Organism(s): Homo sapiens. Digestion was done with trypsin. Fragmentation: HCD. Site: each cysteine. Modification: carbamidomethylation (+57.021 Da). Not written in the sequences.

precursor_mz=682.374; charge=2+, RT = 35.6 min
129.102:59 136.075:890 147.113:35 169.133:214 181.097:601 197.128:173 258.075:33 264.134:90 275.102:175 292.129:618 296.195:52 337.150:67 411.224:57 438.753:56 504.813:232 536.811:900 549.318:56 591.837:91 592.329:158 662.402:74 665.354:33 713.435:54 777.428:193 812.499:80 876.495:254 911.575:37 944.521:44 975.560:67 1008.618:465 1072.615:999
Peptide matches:
#1 YQPVVDLVM(+15.99)RK (confidence 99%)
Modified residues: oxidation on M9
Elemental formula: C61H102N16O17S
Theoretical neutral mass: 1362.7330 Da
Cleavages seen: 7 of 10
Stretches of unproven order: Y1-Q2, V8-R10
Explained peaks: 147.113 y1, 549.318 y4, 662.402 y5, 777.428 y6, 876.495 y7, 438.753 y7++, 975.560 y8, 1072.615 y9, 536.811 y9++, 292.129 b2, 129.102 y1-H2O, 812.499 y7-CH4SO, 1008.618 y9-CH4SO, 504.813 y9-CH4SO++, 591.837 y10-H2O++, 592.329 y10-NH3++, 275.102 b2-NH3, 264.134 a2, 169.133 int. PV-CO, 197.128 int. PV, 296.195 int. PVV, 411.224 int. PVVD, 136.075 imm Y